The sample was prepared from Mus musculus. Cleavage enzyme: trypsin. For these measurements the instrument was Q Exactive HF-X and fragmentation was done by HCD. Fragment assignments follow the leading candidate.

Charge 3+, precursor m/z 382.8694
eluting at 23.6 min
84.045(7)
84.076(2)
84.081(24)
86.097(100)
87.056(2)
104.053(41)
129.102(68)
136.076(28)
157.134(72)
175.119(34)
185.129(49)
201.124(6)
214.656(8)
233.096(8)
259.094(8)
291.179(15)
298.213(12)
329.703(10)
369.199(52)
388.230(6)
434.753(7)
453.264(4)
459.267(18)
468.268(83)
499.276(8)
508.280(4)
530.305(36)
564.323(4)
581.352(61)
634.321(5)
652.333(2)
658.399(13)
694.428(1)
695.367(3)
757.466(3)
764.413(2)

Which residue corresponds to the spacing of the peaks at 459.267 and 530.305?
The peaks are 71.038 apart, matching alanine (A) with residue mass 71.037.

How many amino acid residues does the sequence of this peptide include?
Peptide length = 10 residues.

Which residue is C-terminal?
Arginine, symbol R.

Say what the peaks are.
- y1 +R, 175.119
- y3 +NV, 388.230
- y4 +A, 459.267
- y5 +A, 530.305
- y6 +K, 658.399
- y6++, 329.703
- y7 +V, 757.466
- y9++ +EE, 508.280
- y8-H2O++, 434.753
- y9-H2O++, 499.276
- a2, 233.096
- immonium E-H2O, 84.045
- immonium K-NH3, 84.081
- immonium N, 87.056
- immonium M, 104.053

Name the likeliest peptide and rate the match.
MEEVKAANVR (0.99)

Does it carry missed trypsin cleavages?
1, after K5.